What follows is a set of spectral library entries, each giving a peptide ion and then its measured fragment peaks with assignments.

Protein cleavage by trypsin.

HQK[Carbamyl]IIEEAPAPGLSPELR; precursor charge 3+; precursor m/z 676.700
120.08 112
127.09 80 int. PG-CO
136.08 102
141.10 263 int. AP-CO
155.08 284 int. PG
159.09 42
169.10 235 int. AP
175.12 167 y1
183.15 57
187.14 39
215.14 35 int. IE-CO
240.13 39 int. APA
240.17 47
241.08 74 int. EE-H2O
243.13 71 int. IE
259.09 145 int. EE
261.66 48
266.12 136 b2
268.17 114 int. PGL
272.17 89
275.66 34 b4++
283.14 37
288.20 254 y2
312.12 40 int. EEA-H2O
318.20 65
330.13 53 int. EEA
332.20 47 b5++
337.19 61 int. APAP
355.20 85 int. PGLS
372.18 58 int. IEE
396.72 79 b6++
409.23 37 a3
419.21 35 b3-H2O
425.74 42 y8-H2O++
434.75 637 y8++
437.22 116 b3
461.24 68 b7++
489.29 50
497.27 69 y4-NH3
507.30 45
514.30 246 y4
522.32 38 a4
533.28 78 b4-NH3
550.31 274 b4
601.33 293 y5
620.39 74
646.37 62 b5-NH3
663.39 221 b5
679.39 38
714.41 139 y6
749.42 74
771.44 379 y7
775.41 36 b6-NH3
792.44 147 b6
851.46 49 y8-NH3
868.49 999 y8
878.47 87
904.46 42
921.48 170 b7
939.53 120 y9
949.51 147
975.49 64 b8-NH3
992.52 182 b8
1036.58 392 y10
Estimated confidence: very likely

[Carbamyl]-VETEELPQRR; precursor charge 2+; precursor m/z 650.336
120.08 32
127.08 35
129.10 35
136.07 52
143.08 206
143.09 42
157.09 47
175.12 402
175.13 50
183.15 43
185.09 81
201.12 67
203.10 36 int. ET-CO
213.08 45
228.13 32
229.12 83
231.10 88 int. ET
240.13 36
259.09 62 int. EE
270.16 32
272.12 116 b2
272.17 54
278.67 118
335.21 351 y5++
338.13 39
340.20 31
342.13 43 int. ETE-H2O
355.16 71 b3-H2O
360.14 101 int. ETE
373.17 58 b3
382.22 49 int. PQR
390.73 35 y6-H2O++
399.73 229 y6++
464.25 37 y7++
467.18 53
484.20 73 b4-H2O
485.19 52
489.18 31 int. ETEE
496.30 48
502.21 38 b4
514.31 38
514.78 343 y8++
539.31 422 y4-NH3
556.33 132 y4
570.79 30
579.30 95 y9++
580.32 50
586.32 73
619.82 52
628.83 984
632.82 30
641.33 42 prec-H2O++
641.82 999 prec-NH3++
652.39 250 y5-NH3
669.42 46 y5
781.43 127 y6-NH3
910.48 92 y7-NH3
968.50 42
1011.52 99 y8-NH3
1100.56 45
1125.56 37 b9
1126.54 56
1140.56 72 y9-NH3
1143.57 33
Estimated confidence: very likely